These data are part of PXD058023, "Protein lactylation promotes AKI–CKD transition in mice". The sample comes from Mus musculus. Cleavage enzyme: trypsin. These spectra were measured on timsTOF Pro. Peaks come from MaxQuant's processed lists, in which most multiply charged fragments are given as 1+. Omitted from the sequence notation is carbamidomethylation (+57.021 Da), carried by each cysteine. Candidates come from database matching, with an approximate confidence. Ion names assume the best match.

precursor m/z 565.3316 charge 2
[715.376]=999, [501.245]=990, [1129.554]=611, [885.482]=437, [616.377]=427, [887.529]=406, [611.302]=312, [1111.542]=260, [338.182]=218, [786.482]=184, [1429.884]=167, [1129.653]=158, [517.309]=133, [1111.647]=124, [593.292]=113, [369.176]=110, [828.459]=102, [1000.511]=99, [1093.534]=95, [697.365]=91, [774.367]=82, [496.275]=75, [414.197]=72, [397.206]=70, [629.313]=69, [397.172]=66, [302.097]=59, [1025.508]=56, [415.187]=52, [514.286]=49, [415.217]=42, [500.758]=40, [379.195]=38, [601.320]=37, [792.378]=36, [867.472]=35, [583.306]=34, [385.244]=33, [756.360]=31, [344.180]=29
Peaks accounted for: 344.180 -> b3, 385.244 -> internal LTAV, 397.206 -> b4-H2O, 415.217 -> b4, 496.275 -> b5-H2O, 514.286 -> b5, 517.309 -> y3, 616.377 -> y4, 786.482 -> y6, 887.529 -> y7, 1129.653 -> parent
Peptide candidates:
1. ELTAVVQK(hib)R (0.90)
Chemical formula: C49H88N14O16
Calculated monoisotopic mass: 1128.6503 Da
Precursor mass error: -1.4 ppm
Bonds covered: 5 of 8
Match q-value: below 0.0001
From protein: Small ribosomal subunit protein uS3 (Rps3, P62908)
Location: 68-76
Taxon: Mus musculus
Observed mass: 1128.649 Da
Stretches of unproven order: E1-L2, Q7-R9